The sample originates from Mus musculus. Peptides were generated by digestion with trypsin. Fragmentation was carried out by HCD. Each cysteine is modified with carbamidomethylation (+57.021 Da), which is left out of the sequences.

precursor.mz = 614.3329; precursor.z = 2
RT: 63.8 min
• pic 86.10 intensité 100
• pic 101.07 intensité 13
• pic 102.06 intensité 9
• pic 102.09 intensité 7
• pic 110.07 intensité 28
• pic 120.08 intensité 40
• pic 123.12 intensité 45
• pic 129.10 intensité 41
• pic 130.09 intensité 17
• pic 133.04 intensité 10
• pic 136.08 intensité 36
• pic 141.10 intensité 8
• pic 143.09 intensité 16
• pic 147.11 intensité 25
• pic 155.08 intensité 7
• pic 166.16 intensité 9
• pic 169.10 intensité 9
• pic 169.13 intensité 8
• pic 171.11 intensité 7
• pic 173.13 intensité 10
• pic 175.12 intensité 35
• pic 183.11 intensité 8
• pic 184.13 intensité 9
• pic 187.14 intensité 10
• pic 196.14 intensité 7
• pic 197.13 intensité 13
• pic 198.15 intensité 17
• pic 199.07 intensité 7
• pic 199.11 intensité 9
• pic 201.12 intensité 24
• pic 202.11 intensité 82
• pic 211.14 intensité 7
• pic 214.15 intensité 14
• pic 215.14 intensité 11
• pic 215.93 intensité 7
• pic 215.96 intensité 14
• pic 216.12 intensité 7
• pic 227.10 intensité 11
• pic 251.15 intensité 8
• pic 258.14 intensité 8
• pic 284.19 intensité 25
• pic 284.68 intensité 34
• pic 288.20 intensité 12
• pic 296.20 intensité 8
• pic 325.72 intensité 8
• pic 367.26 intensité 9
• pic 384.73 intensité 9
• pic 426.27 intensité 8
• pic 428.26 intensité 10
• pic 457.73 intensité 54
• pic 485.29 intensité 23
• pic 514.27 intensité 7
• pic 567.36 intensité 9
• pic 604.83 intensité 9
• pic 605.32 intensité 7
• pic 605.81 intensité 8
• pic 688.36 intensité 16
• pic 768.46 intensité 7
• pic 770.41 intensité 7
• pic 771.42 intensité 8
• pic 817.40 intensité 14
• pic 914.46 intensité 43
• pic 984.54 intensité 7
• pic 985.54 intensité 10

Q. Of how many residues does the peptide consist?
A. Length: 11 residues.

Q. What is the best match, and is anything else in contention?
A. LSLPEGDVELR, high, 99%

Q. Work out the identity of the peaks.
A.
ion	m/z
imm(L/I)	86.10
imm(E)	102.06
a2	173.13
y1	175.12
b2-H2O	183.11
b2	201.12
y2	288.20
b3-H2O	296.20
y8++	457.73
y9++	514.27
prec-H2O++	605.32
y6	688.36
y7	817.40
y8	914.46

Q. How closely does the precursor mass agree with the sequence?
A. The calculated m/z comes out at 614.3326, for an error of +0.5 ppm.

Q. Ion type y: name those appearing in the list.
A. y1, y2, y6, y7, y8 and y9.

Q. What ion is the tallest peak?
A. It is imm(L/I) at m/z 86.10: the immonium ion of leucine or isoleucine.

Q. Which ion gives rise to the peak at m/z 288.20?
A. m/z 288.20: y2, the last 2 residues (LR), charge 1+.